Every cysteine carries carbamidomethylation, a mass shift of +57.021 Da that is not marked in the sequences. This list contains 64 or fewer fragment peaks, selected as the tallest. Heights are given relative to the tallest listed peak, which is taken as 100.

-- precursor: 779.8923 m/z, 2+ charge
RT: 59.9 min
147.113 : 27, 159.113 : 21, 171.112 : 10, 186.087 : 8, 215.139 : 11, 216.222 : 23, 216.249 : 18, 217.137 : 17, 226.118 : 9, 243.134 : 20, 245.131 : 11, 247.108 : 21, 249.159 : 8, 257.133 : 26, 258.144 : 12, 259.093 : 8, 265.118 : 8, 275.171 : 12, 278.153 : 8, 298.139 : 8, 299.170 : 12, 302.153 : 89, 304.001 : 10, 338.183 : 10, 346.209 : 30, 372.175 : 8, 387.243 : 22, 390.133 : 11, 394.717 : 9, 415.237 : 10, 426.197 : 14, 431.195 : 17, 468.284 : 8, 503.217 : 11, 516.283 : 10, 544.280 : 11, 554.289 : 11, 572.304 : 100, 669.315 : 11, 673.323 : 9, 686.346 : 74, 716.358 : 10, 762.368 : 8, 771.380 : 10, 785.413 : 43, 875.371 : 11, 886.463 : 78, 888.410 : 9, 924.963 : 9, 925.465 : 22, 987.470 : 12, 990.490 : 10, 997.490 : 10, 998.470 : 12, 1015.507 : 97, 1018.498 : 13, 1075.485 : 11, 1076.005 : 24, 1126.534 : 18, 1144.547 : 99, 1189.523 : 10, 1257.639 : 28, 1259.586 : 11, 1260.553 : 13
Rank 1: LGMLEETVNPEAQK 0.99
Modified residues: none; Theoretical neutral mass: 1557.7709 Da; Share of listed intensity explained: 71%; Cleavages seen: 11 of 13; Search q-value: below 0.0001; Protein: Cholesterol side-chain cleavage enzyme, mitochondrial (CYP11A1, P00189); Residues: 219-232; Protein's organism: Bos taurus; Residues whose order the peaks leave open: L1-G2, P10-E11
Peak labels: 147.113 -> y1; 171.112 -> b2; 215.139 -> internal LE-CO; 217.137 -> internal ML-CO; 243.134 -> internal LE; 245.131 -> internal ML; 258.144 -> y2-NH3; 259.093 -> internal EE; 275.171 -> y2; 298.139 -> internal PEA; 302.153 -> b3; 346.209 -> y3; 372.175 -> internal LEE; 387.243 -> a4; 415.237 -> b4; 426.197 -> internal PEAQ; 431.195 -> internal GMLE; 503.217 -> internal MLEE; 516.283 -> a5; 544.280 -> b5; 554.289 -> y5-H2O; 572.304 -> y5; 669.315 -> y6-NH3; 673.323 -> b6; 686.346 -> y6; 771.380 -> precursor-NH3²⁺; 785.413 -> y7; 886.463 -> y8; 997.490 -> y9-H2O; 998.470 -> y9-NH3; 1015.507 -> y9; 1126.534 -> y10-H2O; 1144.547 -> y10; 1257.639 -> y11

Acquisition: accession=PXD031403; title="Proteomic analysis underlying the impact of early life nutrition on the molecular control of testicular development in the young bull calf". Sample species: Bos taurus. Recorded for this sample: material: testes parenchyma. The peptides come from proteins digested with trypsin. Setup: Q Exactive, HCD.